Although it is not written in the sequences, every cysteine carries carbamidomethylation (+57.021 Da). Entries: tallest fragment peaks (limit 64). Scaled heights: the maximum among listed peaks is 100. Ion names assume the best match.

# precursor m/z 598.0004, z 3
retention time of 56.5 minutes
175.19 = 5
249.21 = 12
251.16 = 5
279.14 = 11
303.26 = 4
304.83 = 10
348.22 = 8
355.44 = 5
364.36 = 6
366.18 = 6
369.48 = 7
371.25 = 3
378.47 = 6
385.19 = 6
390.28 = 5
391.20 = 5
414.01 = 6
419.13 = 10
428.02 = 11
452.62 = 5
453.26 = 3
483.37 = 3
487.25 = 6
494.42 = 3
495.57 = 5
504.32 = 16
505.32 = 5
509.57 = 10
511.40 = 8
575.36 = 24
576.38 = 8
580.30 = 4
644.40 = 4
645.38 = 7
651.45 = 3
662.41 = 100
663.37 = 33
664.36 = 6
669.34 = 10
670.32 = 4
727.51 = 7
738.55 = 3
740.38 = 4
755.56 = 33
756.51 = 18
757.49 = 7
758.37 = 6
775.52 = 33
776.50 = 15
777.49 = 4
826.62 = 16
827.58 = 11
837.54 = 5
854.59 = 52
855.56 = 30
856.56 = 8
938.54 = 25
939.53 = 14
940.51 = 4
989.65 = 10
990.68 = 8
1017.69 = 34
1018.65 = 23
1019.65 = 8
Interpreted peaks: 175.19 = y1 +R | 303.26 = y3 +GA | 390.28 = y4 +S | 504.32 = y5 +N | 575.36 = y6 +A | 662.41 = y7 +S | 775.52 = y8 +I | 938.54 = y9 +Y | 511.40 = b4 | 304.83 = b5^2 +P | 755.56 = b6 +F | 854.59 = b7 +V | 428.02 = b7^2 | 1017.69 = b8 +Y | 509.57 = b8^2 | 487.25 = y5-NH3 | 644.40 = y7-H2O | 494.42 = b4-NH3 | 738.55 = b6-NH3 | 837.54 = b7-NH3 | 483.37 = a4 | 727.51 = a6 | 826.62 = a7 | 505.32 = y5 isotope | 576.38 = y6 isotope | 663.37 = y7 isotope | 756.51 = b6 isotope | 776.50 = y8 isotope | 855.56 = b7 isotope | 939.53 = y9 isotope | 1018.65 = b8 isotope
Putative peptide: QLRIPFVYISANSGAR
Estimated confidence: 99%
Other candidates: -
Mods: none
Formula: C81H130N24O22
Calculated mass: 1790.9792 Da
Error: +0.1 ppm
Intensity explained: 72%
Bonds covered: 11 of 15
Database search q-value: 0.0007
Protein match: Acetyl-CoA carboxylase, putative (Tb08.10K10.720, Q57YR7)
Residues: 1556-1571
Species: Trypanosoma brucei

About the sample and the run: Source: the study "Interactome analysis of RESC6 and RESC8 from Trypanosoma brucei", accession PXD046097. Sampled organism(s): Trypanosoma brucei. The sample: strain: procyclic form 29-13; material: mitochondrial extract; extract: streptavidin pulldown of biotinylated proteins; genotype: parental (no TurboID). The proteins were cleaved with trypsin. For these measurements the instrument was Orbitrap Fusion Lumos and fragmentation was done by HCD. Expect fragment mass errors of up to 0.5 m/z.